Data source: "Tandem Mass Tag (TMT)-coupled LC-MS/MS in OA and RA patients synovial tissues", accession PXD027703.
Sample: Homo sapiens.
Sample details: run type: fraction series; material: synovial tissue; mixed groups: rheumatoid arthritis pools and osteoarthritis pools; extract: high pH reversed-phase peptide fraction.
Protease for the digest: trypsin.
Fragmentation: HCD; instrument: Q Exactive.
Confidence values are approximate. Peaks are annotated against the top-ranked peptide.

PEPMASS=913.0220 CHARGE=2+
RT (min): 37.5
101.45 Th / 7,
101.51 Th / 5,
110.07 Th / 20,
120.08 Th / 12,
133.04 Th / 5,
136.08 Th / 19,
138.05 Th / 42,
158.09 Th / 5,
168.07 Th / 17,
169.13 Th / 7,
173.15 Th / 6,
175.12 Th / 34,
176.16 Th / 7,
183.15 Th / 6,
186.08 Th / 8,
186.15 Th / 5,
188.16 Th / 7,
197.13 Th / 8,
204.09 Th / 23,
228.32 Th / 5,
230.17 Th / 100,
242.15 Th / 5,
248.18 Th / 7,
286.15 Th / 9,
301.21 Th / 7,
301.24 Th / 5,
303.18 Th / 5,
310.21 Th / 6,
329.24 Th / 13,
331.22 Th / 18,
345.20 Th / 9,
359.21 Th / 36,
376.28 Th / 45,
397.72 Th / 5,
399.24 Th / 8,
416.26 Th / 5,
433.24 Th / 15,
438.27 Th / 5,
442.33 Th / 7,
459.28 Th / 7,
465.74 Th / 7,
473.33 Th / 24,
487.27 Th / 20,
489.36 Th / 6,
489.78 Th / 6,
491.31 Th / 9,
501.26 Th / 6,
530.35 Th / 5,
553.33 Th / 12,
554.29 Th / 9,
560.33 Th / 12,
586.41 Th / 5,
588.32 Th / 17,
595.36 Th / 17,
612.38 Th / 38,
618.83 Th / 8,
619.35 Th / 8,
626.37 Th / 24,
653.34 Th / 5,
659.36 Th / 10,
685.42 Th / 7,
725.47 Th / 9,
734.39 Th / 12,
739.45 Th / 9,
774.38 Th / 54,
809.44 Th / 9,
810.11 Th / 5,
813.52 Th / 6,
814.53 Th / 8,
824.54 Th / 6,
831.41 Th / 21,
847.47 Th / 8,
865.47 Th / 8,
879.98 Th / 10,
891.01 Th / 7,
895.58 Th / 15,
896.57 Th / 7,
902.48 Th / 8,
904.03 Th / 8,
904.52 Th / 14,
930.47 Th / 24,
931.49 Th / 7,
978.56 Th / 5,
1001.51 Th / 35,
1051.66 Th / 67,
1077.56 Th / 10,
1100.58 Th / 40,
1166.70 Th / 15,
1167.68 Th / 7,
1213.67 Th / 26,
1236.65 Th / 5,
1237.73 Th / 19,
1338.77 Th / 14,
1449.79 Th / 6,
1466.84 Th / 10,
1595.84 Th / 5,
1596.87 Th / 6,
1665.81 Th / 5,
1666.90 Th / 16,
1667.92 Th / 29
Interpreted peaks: y1 +R 175.12, y2 +Q 303.18, y3 +L 416.26, y5 +PV 612.38, y6 +I 725.47, y7 +V 824.54, y8 +A 895.58, y10 +GV 1051.66, y11 +D 1166.70, y12 +A 1237.73, y13 +T 1338.77, y14 +Q 1466.84, b1 +(+229.16)-E 359.21, b2 +Q 487.27, b3 +T 588.32, b4 +A 659.36, b5 +D 774.38, b6 +G 831.41, b7 +V 930.47, b8 +A 1001.51, b9 +V 1100.58, b10 +I 1213.67, y1-NH3 158.09, y2-NH3 286.15, y3-NH3 399.24, y5-NH3 595.36, y14-NH3 1449.79, a1 331.22, a2 459.28, a3 560.33, a7 902.48, prec-H2O²⁺ 904.03, prec-NH3²⁺ 904.52, internal PV-CO 169.13, internal PV 197.13, internal LQ 242.15, internal VIP 310.21, internal PVLQ 438.27, tag ion 230.17
First choice: (+229.16)-EQTADGVAVIPVLQR (prob. 0.99)
Calculated mass: 1824.0308 Da; Share of listed intensity explained: 55%; Protein match: ADP-sugar pyrophosphatase (NUDT5, Q9UKK9); Protein positions: 56-70; Protein's organism: Homo sapiens; Observed mass: 1824.029 Da